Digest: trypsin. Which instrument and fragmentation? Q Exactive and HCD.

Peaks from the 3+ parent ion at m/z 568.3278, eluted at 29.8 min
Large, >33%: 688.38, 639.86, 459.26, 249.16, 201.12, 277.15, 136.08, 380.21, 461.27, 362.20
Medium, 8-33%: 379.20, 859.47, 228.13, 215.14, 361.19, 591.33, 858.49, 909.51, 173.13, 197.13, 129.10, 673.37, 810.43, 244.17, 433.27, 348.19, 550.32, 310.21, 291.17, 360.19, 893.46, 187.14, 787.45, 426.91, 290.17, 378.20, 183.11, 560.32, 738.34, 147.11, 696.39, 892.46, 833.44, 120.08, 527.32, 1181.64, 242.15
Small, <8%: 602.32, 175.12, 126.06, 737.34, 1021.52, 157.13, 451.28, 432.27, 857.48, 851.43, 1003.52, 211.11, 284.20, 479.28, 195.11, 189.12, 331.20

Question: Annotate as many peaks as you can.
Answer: 147.11 [y(1)], 244.17 [y(2)], 331.20 [y(3)], 527.32 [y(5)], 1181.64 [y(11)], 591.33 [y(11)^2+], 639.86 [y(12)^2+], 688.38 [y(13)^2+], 459.26 [y(13)^3+], 215.14 [b(2)], 129.10 [y(1)-H2O], 197.13 [b(2)-H2O], 310.21 [b(3)-H2O], 187.14 [a(2)]

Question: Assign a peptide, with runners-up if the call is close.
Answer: LTIPPPSNVEKPVSPK
Probability: 99%